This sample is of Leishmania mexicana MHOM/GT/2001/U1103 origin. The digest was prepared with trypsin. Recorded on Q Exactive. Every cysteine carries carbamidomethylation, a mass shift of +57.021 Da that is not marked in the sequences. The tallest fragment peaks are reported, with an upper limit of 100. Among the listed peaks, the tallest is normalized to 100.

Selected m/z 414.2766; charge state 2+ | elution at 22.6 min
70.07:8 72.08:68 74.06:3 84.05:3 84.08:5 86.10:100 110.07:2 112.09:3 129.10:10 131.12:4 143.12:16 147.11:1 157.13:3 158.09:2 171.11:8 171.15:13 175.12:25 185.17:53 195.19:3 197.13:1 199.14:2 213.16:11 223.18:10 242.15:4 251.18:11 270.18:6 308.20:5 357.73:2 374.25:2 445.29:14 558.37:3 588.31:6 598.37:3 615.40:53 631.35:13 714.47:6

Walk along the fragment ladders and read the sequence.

Precursor m/z 414.2766 at 2+ works out to 826.539 Da neutral mass.

y ladder as read from the C-terminus, with water plus a proton (19.018) as the base:
y1 175.12: +156.10 = R
y3 374.25: +199.13 = a gap consistent with A + K
y4 445.29: +71.04 = A
y5 558.37: +113.08 = L/I
y6 615.40: +57.03 = G
y7 714.47: +99.07 = V
Mass difference, last y ion to MH+: 113.08 = L/I

With a proton (1.007) as the starting point, the b ladder from the N-terminus reads:
b2 213.16: +212.15 = a gap consistent with L/I + V
b3 270.18: +57.02 = G

The steps fix LVGLA[199.13]R, where a mass stands for residues that they leave open. Leu and Ile weigh the same, so both are written L.

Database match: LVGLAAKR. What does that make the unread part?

199.13 Da is AK, whose residues add up to 199.132.
Calculated mass 826.539 Da; observed 826.539 Da.

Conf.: 99%
Peak labels:
mz,ion
175.12,y1
374.25,y3
445.29,y4
558.37,y5
615.40,y6
308.20,y6²⁺
714.47,y7
357.73,y7²⁺
213.16,b2
270.18,b3
158.09,y1-NH3
598.37,y6-NH3
185.17,a2
143.12,int. GL-CO
171.11,int. GL
242.15,int. GLA
72.08,imm. V
84.08,imm. K-NH3
86.10,imm. L/I
112.09,imm. R-NH3